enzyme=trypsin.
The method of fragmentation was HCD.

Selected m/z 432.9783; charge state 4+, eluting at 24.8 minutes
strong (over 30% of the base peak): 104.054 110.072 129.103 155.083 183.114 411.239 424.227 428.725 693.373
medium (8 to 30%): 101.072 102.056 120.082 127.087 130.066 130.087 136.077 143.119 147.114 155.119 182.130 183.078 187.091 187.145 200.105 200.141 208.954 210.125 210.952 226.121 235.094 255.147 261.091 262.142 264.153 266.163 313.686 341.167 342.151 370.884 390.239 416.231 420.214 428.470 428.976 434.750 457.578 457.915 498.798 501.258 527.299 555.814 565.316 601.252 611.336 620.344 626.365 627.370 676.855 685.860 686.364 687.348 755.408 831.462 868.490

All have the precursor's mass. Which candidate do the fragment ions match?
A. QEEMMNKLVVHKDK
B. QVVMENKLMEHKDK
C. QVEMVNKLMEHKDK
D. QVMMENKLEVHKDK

D: QVMMENKLEVHKDK.

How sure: confident, 99%
Peak identities: 147.11 (y_1), 262.14 (y_2), 390.24 (y_3), 527.30 (y_4), 264.15 (y_4^2), 626.37 (y_5), 313.69 (y_5^2), 755.41 (y_6), 868.49 (y_7), 434.75 (y_7^2), 498.80 (y_8^2), 555.81 (y_9^2), 370.88 (y_9^3), 620.34 (y_10^2), 685.86 (y_11^2), 457.58 (y_11^3), 501.26 (y_12^3), 129.10 (y_1-H2O), 130.09 (y_1-NH3), 255.15 (y_4-H2O^2), 611.34 (y_10-H2O^2), 676.86 (y_11-H2O^2), 210.13 (b_2-H2O), 341.17 (b_3-H2O), 342.15 (b_3-NH3), 601.25 (b_5-H2O), 101.07 (a_1), 200.14 (a_2), 428.47 (precursor-H2O^4), 428.73 (precursor-NH3^4), 261.09 (internal ME), 266.16 (internal HK), 102.06 (imm E), 104.05 (imm M), 110.07 (imm H), 428.98 (precursor-NH3^4+i), 457.92 (y_11^3+i), 686.36 (y_11^2+i)